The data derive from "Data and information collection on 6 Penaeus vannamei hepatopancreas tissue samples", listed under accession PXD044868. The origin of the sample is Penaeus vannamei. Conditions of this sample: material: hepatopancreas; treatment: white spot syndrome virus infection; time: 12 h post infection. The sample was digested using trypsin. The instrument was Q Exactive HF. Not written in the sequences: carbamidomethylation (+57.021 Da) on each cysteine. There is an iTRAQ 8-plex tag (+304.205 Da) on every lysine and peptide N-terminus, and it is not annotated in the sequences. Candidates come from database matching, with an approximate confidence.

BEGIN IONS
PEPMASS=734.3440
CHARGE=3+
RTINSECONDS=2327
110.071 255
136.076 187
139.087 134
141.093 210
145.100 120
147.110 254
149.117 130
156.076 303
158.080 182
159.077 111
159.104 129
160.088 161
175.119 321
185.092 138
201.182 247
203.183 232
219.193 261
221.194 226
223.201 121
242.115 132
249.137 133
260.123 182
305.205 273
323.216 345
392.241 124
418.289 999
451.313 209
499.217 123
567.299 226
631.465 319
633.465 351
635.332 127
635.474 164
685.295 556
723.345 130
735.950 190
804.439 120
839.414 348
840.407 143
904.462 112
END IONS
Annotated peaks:
  156.076 y1 +H
  499.217 y4 +DVE
  567.299 b2 +FD
  839.414 b5 +ASN
  110.071 immonium H
  136.076 immonium Y
Interpretation: FDASNVGATDTGYVDVEH, 45%
Measured neutral mass: 2200.010 Da